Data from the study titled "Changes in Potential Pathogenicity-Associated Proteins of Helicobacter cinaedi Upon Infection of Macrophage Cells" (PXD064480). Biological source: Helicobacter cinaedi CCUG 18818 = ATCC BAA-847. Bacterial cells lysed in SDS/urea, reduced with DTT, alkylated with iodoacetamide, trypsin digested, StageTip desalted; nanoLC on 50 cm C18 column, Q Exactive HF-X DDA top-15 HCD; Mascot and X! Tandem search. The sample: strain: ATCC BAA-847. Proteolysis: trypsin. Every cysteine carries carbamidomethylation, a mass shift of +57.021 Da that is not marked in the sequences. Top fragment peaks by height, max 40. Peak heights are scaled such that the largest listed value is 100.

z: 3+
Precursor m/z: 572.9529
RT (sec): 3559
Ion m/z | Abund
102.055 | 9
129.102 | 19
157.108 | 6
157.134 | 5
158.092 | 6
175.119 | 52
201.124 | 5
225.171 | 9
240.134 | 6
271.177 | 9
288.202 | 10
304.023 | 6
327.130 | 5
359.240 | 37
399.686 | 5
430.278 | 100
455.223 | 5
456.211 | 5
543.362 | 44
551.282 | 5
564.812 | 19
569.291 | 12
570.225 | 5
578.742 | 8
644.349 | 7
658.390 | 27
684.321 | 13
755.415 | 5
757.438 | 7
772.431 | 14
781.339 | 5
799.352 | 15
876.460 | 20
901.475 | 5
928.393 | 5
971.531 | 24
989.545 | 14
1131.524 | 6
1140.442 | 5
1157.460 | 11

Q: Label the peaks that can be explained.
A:
175.119 y1
288.202 y2
359.240 y3
430.278 y4
543.362 y5
658.390 y6
772.431 y7
901.475 y8
1131.524 y10
157.108 y1-H2O
158.092 y1-NH3
271.177 y2-NH3
327.130 b3-H2O
455.223 b4-H2O
456.211 b4-NH3
569.291 b5-NH3
684.321 b6-NH3
799.352 b7-NH3
399.686 b7-H2O++
928.393 b8-NH3
1157.460 b10-NH3
578.742 b10-H2O++
102.055 immonium E

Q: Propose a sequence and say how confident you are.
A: QSEKIDDENDLAAIR
Probability: 99%
Alternatives: n/a
Apparently also in the isolation window: RLPYNIVDR/2 at m/z 573.33, with b5 644.349, b6 757.438, y7 876.460, b8 971.531, y8 989.545